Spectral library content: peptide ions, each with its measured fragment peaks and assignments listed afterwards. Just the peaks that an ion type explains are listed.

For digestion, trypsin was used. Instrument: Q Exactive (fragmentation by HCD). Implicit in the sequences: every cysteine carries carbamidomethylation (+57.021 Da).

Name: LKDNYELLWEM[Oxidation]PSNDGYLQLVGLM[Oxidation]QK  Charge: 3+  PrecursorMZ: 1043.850
mass=129.102;height=0.46 = y_1-H2O+
mass=136.076;height=0.23 = immonium Y
mass=147.113;height=0.08 = y_1+
mass=159.091;height=0.34 = immonium W
mass=185.092;height=0.11 = int(PS)
mass=242.149;height=0.14 = int(LQ)
mass=258.144;height=0.11 = y_2-NH3+
mass=275.169;height=0.11 = y_2+
mass=277.084;height=0.12 = int(EM[Oxidation])
mass=316.128;height=0.10 = int(WE)
mass=358.207;height=0.10 = y_3-CH4SO+
mass=422.207;height=0.37 = y_3+
mass=463.162;height=0.20 = int(WEM[Oxidation])
mass=522.181;height=0.09 = int(DNYE)
mass=528.315;height=0.42 = y_5-CH4SO+
mass=535.291;height=0.13 = y_4+
mass=592.311;height=1.00 = y_5+
mass=627.386;height=0.19 = y_6-CH4SO+
mass=691.380;height=0.49 = y_6+
mass=740.469;height=0.17 = y_7-CH4SO+
mass=763.360;height=0.16 = b_6+
mass=804.467;height=0.38 = y_7+
mass=831.415;height=0.09 = y_15-NH3++
mass=839.925;height=0.18 = y_15++
mass=876.446;height=0.28 = b_7+
mass=915.505;height=0.17 = y_8-NH3+
mass=932.527;height=0.26 = y_8+
mass=972.490;height=0.09 = b_8-NH3+
mass=989.530;height=0.44 = b_8+
mass=1045.613;height=0.29 = y_9+
mass=1175.591;height=0.12 = b_9+
mass=1265.701;height=0.18 = y_11+
mass=1304.651;height=0.11 = b_10+
mass=1380.741;height=0.13 = y_12+
mass=1614.857;height=0.17 = y_15-CH4SO+
mass=1678.834;height=0.11 = y_15+
Reliability: 99%

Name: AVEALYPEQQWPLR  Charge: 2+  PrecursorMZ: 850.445
mass=136.075;height=0.21 = immonium Y
mass=143.118;height=0.19 = a_2+
mass=159.091;height=0.14 = immonium W
mass=171.112;height=0.29 = b_2+
mass=175.118;height=0.10 = y_1+
mass=185.128;height=0.03 = int(AL)
mass=201.087;height=0.08 = int(EA)
mass=227.102;height=0.05 = int(PE)
mass=249.159;height=0.04 = int(LY-CO)
mass=277.155;height=0.04 = int(LY)
mass=300.154;height=0.20 = b_3+
mass=314.170;height=0.05 = int(EAL)
mass=343.199;height=0.04 = a_4+
mass=355.161;height=0.03 = int(PEQ)
mass=371.191;height=0.28 = b_4+
mass=385.255;height=0.13 = y_3+
mass=456.280;height=0.08 = a_5+
mass=483.220;height=0.03 = int(PEQQ)
mass=484.277;height=0.09 = b_5+
mass=527.274;height=0.04 = y_8++
mass=571.329;height=0.06 = y_4+
mass=827.449;height=0.08 = y_6+
mass=956.484;height=0.04 = y_7+
mass=1053.545;height=1.00 = y_8+
mass=1216.609;height=0.31 = y_9+
mass=1329.693;height=0.11 = y_10+
Reliability: 99%

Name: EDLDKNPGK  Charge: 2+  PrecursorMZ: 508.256
mass=129.102;height=0.75 = y_1-H2O+
mass=130.086;height=0.29 = y_1-NH3+
mass=147.112;height=0.37 = y_1+
mass=155.081;height=0.09 = int(PG)
mass=186.123;height=0.09 = y_2-H2O+
mass=201.123;height=0.21 = int(DL-CO)
mass=204.134;height=0.31 = y_2+
mass=212.102;height=0.06 = int(NP)
mass=217.081;height=0.17 = a_2+
mass=227.066;height=0.31 = b_2-H2O+
mass=229.117;height=0.12 = int(DL)
mass=243.145;height=0.06 = int(KN)
mass=244.129;height=0.17 = int(DK)
mass=245.076;height=0.37 = b_2+
mass=272.164;height=0.05 = y_5++
mass=283.175;height=0.11 = y_3-H2O+
mass=301.186;height=1.00 = y_3+
mass=329.678;height=0.08 = y_6++
mass=340.152;height=0.11 = b_3-H2O+
mass=358.169;height=0.10 = b_6++
mass=386.220;height=0.27 = y_7++
mass=397.219;height=0.07 = y_4-H2O+
mass=398.205;height=0.09 = y_4-NH3+
mass=415.230;height=0.29 = y_4+
mass=443.734;height=0.15 = y_8++
mass=471.255;height=0.12 = int(LDKN)
mass=499.250;height=0.47 = p-H2O++
mass=543.325;height=0.32 = y_5+
mass=583.269;height=0.09 = b_5-H2O+
mass=640.338;height=0.06 = y_6-H2O+
mass=641.329;height=0.07 = y_6-NH3+
mass=658.350;height=0.53 = y_6+
mass=697.315;height=0.28 = b_6-H2O+
mass=715.323;height=0.08 = b_6+
mass=771.435;height=0.21 = y_7+
mass=886.458;height=0.07 = y_8+
Reliability: 99%

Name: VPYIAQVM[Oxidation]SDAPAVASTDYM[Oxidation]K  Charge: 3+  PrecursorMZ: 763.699
mass=129.102;height=0.13 = y_1-H2O+
mass=130.086;height=0.09 = y_1-NH3+
mass=136.075;height=0.16 = immonium Y
mass=141.102;height=0.49 = int(AP-CO)
mass=147.113;height=0.15 = y_1+
mass=169.097;height=1.00 = int(AP)
mass=197.129;height=0.10 = b_2+
mass=235.075;height=0.08 = int(M[Oxidation]S)
mass=240.134;height=0.12 = int(APA)
mass=261.122;height=0.15 = int(PY)
mass=268.164;height=0.36 = int(PAV)
mass=274.103;height=0.12 = int(SDA)
mass=294.147;height=0.26 = y_2+
mass=332.090;height=0.08 = int(M[Oxidation]SD-H2O)
mass=339.203;height=0.14 = int(APAV)
mass=350.102;height=0.11 = int(M[Oxidation]SD)
mass=360.191;height=0.19 = b_3+
mass=374.207;height=0.20 = int(PYI)
mass=393.214;height=0.15 = y_3-CH4SO+
mass=421.140;height=0.07 = int(M[Oxidation]SDA)
mass=445.242;height=0.11 = int(PYIA)
mass=449.169;height=0.10 = int(VM[Oxidation]SD)
mass=457.210;height=0.28 = y_3+
mass=473.275;height=0.19 = b_4+
mass=508.238;height=0.08 = y_4-CH4SO+
mass=517.764;height=0.08 = y_10-CH4SO++
mass=544.310;height=0.17 = b_5+
mass=549.759;height=0.27 = y_10++
mass=572.240;height=0.12 = y_4+
mass=573.304;height=0.15 = int(PYIAQ)
mass=609.286;height=0.11 = y_5-CH4SO+
mass=644.376;height=0.09 = a_6+
mass=672.371;height=0.84 = b_6+
mass=673.281;height=0.16 = y_5+
mass=696.318;height=0.37 = y_6-CH4SO+
mass=760.316;height=0.54 = y_6+
mass=767.356;height=0.48 = y_7-CH4SO+
mass=771.440;height=0.70 = b_7+
mass=813.339;height=0.07 = y_7-H2O+
mass=831.354;height=0.74 = y_7+
mass=866.425;height=0.30 = y_8-CH4SO+
mass=918.476;height=0.18 = b_8+
mass=930.418;height=0.44 = y_8+
mass=937.456;height=0.13 = y_9-CH4SO+
mass=1001.458;height=0.26 = y_9+
mass=1034.510;height=0.35 = y_10-CH4SO+
mass=1098.510;height=0.34 = y_10+
mass=1120.529;height=0.25 = b_10+
mass=1191.567;height=0.47 = b_11+
Reliability: 98%

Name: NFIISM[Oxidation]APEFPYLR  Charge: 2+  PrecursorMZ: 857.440
mass=120.081;height=0.17 = immonium F
mass=136.076;height=0.07 = immonium Y
mass=175.119;height=0.16 = y_1+
mass=199.180;height=0.08 = int(II-CO)
mass=201.123;height=0.03 = int(IS)
mass=219.079;height=0.02 = int(M[Oxidation]A)
mass=227.103;height=0.03 = int(PE)
mass=227.174;height=0.04 = int(II)
mass=233.129;height=0.02 = int(PY-CO)
mass=233.164;height=0.03 = int(FI-CO)
mass=234.123;height=0.82 = a_2+
mass=235.075;height=0.07 = int(SM[Oxidation])
mass=245.091;height=0.02 = b_2-NH3+
mass=261.123;height=0.04 = int(PY)
mass=261.159;height=0.04 = int(FI)
mass=262.118;height=0.92 = b_2+
mass=288.202;height=0.04 = y_2+
mass=306.109;height=0.05 = int(SM[Oxidation]A)
mass=314.206;height=0.03 = int(IIS)
mass=347.207;height=0.06 = a_3+
mass=348.159;height=0.03 = int(ISM[Oxidation])
mass=357.191;height=0.09 = b_3-H2O+
mass=358.176;height=0.07 = b_3-NH3+
mass=374.167;height=0.03 = int(PEF)
mass=375.202;height=1.00 = b_3+
mass=419.195;height=0.05 = int(ISM[Oxidation]A)
mass=461.244;height=0.05 = y_7++
mass=488.289;height=0.05 = b_4+
mass=531.291;height=0.08 = y_4-NH3+
mass=548.319;height=0.29 = y_4+
mass=557.302;height=0.02 = b_5-H2O+
mass=575.312;height=0.03 = b_5+
mass=678.356;height=0.03 = y_5-NH3+
mass=695.386;height=0.29 = y_5+
mass=729.395;height=0.02 = b_7-CH4SO+
mass=824.425;height=0.03 = y_6+
mass=904.453;height=0.04 = y_7-NH3+
mass=921.482;height=0.84 = y_7+
mass=992.518;height=0.34 = y_8+
mass=1075.554;height=0.13 = y_9-CH4SO+
mass=1139.551;height=0.09 = y_9+
mass=1162.586;height=0.51 = y_10-CH4SO+
mass=1226.585;height=0.28 = y_10+
mass=1275.671;height=0.36 = y_11-CH4SO+
mass=1339.671;height=0.19 = y_11+
mass=1388.754;height=0.06 = y_12-CH4SO+
mass=1452.749;height=0.03 = y_12+
Reliability: 99%

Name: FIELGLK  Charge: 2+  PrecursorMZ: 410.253
mass=120.081;height=1.00 = immonium F
mass=129.102;height=0.15 = y_1-H2O+
mass=130.086;height=0.08 = y_1-NH3+
mass=147.113;height=0.19 = y_1+
mass=215.139;height=0.04 = int(IE-CO)
mass=225.122;height=0.04 = int(IE-H2O)
mass=233.165;height=0.33 = a_2+
mass=243.133;height=0.04 = int(IE)
mass=260.196;height=0.06 = y_2+
mass=261.158;height=0.05 = b_2+
mass=282.144;height=0.02 = int(ELG-H2O)
mass=300.154;height=0.10 = int(ELG)
mass=317.218;height=0.14 = y_3+
mass=413.238;height=0.03 = int(IELG)
mass=430.303;height=0.12 = y_4+
mass=541.335;height=0.08 = y_5-H2O+
mass=559.344;height=0.22 = y_5+
mass=672.427;height=0.13 = y_6+
Reliability: 99%